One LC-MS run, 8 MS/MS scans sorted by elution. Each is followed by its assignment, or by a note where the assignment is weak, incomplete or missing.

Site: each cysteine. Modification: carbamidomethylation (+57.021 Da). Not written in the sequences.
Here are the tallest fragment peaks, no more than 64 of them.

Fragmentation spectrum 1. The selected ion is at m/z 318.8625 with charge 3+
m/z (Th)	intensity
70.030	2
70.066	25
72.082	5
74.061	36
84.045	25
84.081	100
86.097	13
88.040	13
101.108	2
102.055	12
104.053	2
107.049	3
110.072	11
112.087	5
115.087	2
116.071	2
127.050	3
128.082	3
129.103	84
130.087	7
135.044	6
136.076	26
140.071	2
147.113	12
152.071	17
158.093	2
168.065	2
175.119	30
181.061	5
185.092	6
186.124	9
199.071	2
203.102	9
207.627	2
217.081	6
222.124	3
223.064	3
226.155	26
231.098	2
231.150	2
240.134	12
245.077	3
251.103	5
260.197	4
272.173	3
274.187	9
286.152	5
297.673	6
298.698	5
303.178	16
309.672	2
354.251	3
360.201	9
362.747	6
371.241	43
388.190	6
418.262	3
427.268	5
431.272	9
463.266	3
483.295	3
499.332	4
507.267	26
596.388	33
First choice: TEKPKPVR (confidence 99%)
Intensity explained: 50%
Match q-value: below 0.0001
Precursor neutral mass: 953.566 Da
Marked peaks:
imm. K-NH3	84.081
y3	371.241
a1	74.061
y5	596.388
y1	175.119
imm. E-H2O	84.045
imm. P	70.066
imm. E	102.055
y3++	186.124
a2	203.102
y2	274.187
y6++	362.747
imm. V	72.082
imm. R-NH3	112.087
y7++	427.268
y5++	298.698
y4	499.332
y7-H2O++	418.262
int. EKPK	483.295
int. KPK	354.251
b2	231.098
y1-NH3	158.093
imm. K	101.108

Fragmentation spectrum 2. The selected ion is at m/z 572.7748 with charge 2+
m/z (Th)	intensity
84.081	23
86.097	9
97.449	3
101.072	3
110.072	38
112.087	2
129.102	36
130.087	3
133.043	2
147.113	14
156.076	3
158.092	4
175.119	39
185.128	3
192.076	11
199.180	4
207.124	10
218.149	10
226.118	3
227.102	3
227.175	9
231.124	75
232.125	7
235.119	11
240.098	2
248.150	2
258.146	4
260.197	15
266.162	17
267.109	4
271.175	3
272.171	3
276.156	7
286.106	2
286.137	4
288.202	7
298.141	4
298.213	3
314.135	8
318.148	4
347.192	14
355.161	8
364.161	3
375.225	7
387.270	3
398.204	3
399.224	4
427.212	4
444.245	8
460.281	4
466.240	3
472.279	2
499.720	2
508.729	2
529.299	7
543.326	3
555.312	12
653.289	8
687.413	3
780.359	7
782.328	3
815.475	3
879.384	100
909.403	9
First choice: KHPESEFDR (confidence 98%)
Intensity explained: 40%
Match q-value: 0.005
Precursor neutral mass: 1143.535 Da
Marked peaks:
y7	879.384
y1	175.119
imm. H	110.072
imm. K-NH3	84.081
b2	266.162
int. PES	314.135
y5	653.289
y1-NH3	158.092
int. HPE	364.161
y6	782.328
imm. R-NH3	112.087
b2-H2O	248.150
y8-H2O++	499.720
y8++	508.729

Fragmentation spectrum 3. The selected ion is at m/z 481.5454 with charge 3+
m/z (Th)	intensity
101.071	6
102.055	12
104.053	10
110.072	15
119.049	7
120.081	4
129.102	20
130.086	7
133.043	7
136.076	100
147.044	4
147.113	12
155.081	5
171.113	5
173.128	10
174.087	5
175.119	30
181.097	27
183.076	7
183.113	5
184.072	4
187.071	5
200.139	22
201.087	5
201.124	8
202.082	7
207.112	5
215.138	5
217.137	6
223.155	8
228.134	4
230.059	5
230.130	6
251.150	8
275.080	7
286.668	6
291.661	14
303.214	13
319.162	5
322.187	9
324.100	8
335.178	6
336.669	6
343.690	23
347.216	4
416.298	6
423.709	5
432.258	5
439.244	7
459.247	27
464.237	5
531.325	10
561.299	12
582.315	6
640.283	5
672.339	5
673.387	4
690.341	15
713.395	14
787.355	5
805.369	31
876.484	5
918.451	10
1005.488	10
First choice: YCNSLDEEEKR (confidence 99%)
Intensity explained: 39%
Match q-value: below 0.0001
Precursor neutral mass: 1441.614 Da
Marked peaks:
imm. Y	136.076
y6	805.369
y1	175.119
y5	690.341
y2	303.214
imm. E	102.055
y4	561.299
y8	1005.488
y7	918.451
b2	324.100
imm. C(cam)	133.043
y5-H2O++	336.669
y3	432.258
y10++	640.283
y6-H2O	787.355

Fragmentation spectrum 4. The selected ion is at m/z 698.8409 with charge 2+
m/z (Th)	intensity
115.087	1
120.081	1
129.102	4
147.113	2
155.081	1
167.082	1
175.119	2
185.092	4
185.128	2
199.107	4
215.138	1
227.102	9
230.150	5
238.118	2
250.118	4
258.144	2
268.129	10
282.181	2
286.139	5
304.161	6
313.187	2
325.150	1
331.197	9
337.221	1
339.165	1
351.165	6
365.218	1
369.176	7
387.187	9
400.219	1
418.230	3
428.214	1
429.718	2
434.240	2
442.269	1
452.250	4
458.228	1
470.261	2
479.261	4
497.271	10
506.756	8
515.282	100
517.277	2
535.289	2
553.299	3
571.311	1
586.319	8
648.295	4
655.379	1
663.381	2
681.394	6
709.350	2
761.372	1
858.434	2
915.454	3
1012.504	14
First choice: GTPEPGPLGATDER (confidence 99%)
Intensity explained: 15%
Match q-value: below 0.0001
Precursor neutral mass: 1395.667 Da
Marked peaks:
y10	1012.504
y10++	506.756
y2	304.161
y6	648.295
y9	915.454
y8	858.434
y8++	429.718
b3-H2O	238.118
y1	175.119
y9++	458.228
y7	761.372

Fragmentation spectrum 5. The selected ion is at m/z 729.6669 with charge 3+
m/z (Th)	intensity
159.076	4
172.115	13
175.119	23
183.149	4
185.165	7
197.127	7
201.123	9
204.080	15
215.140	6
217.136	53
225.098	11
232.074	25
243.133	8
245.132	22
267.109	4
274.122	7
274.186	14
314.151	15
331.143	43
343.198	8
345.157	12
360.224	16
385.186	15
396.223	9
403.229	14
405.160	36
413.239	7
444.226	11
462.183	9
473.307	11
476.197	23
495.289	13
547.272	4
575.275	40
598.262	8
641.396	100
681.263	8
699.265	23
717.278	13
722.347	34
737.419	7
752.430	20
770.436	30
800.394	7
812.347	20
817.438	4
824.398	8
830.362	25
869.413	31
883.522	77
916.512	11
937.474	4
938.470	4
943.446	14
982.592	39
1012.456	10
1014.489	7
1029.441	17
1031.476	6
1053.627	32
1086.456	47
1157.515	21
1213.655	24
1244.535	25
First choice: SHSGSSSSLLSAGCFFGDEVR (confidence 99%)
Intensity explained: 29%
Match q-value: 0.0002
Precursor neutral mass: 2185.979 Da
Marked peaks:
y9	1086.456
y5	575.275
y6	722.347
y7	869.413
y11	1244.535
b9	830.362
y1	175.119
b8-H2O	699.265
b9-H2O	812.347
y8	1029.441
y3	403.229
y2	274.186
b10	943.446
b8	717.278
b2	225.098

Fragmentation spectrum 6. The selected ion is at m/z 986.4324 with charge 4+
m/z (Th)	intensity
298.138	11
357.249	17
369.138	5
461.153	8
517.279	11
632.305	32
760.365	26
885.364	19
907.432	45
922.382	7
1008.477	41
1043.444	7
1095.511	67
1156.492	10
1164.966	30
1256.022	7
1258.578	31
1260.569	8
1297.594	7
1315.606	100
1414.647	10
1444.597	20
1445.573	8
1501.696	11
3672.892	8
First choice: EQEASKESESSDHPPMVSEEDISVGYSTFQDCLPK (confidence 90%)
Intensity explained: 84%
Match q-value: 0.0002
Precursor neutral mass: 3941.700 Da
Marked peaks:
y11	1315.606
y9	1095.511
y7	907.432
y8	1008.477
y5	632.305
y10	1258.578
b21++	1164.966
y6	760.365
b16++	885.364
y3	357.249
y4	517.279
y13	1501.696
int. SEED	461.153
y11-H2O	1297.594
b23-H2O++	1256.022
b3-H2O	369.138

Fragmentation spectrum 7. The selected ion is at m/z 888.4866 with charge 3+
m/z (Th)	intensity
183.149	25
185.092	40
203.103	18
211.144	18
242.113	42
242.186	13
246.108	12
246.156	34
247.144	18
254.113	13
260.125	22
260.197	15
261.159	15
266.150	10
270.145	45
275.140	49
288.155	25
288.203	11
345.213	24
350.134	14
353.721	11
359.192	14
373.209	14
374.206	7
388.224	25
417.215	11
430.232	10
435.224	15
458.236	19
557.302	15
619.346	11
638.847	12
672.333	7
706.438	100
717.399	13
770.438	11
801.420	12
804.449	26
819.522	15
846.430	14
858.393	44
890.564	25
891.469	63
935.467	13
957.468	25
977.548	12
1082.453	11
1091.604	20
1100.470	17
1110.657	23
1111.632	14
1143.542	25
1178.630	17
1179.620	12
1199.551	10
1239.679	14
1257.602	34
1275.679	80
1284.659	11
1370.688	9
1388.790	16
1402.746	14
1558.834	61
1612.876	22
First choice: SSLFLASSALKPSVPSSLSSSQEILK (confidence 90%)
Intensity explained: 28%
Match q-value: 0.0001
Precursor neutral mass: 2662.438 Da
Marked peaks:
y12	1275.679
y15	1558.834
b3-H2O	270.145
y7	804.449
b3	288.155
y10	1091.604
y11	1178.630
b14	1388.790
y2	260.197
b4	435.224
int. LASS	359.192
b9-H2O	846.430
y2-H2O	242.186
int. ASS	246.108
b6	619.346
b4-H2O	417.215

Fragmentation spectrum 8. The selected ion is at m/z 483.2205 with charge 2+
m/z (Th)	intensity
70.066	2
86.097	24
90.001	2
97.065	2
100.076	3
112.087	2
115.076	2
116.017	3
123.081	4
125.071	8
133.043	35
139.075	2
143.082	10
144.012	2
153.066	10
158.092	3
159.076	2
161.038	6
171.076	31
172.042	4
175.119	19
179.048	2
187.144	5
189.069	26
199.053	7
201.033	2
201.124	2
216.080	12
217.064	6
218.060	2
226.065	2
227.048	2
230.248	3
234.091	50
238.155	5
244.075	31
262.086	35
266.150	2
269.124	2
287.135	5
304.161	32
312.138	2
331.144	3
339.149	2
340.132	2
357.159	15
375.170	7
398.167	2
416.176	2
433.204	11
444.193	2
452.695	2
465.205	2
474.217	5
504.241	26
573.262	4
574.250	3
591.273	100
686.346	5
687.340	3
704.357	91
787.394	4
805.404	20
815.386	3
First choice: M[Oxidation]NLAEESR (confidence 75%)
Precursor neutral mass: 964.426 Da
Marked peaks:
y5	591.273
y6	704.357
a2	234.091
b2	262.086
b2-H2O	244.075
imm. L/I	86.097
y1	175.119
b3-H2O	357.159
b3	375.170
y6-H2O	686.346
y5-H2O++	287.135
precursor-H2O++	474.217
y5-H2O	573.262
y1-NH3	158.092
y5-NH3	574.250
imm. R-NH3	112.087

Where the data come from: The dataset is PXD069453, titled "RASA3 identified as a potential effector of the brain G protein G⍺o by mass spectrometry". Biological source: Mus musculus. Conditions of this sample: material: whole brain lysate immunoprecipitate; treatment: anti-Gαo IP, GTPγS; dose: 100 µM nucleotide; extract: gel plug in-gel tryptic digest. Digest: trypsin. The peptides were measured on Q Exactive Plus.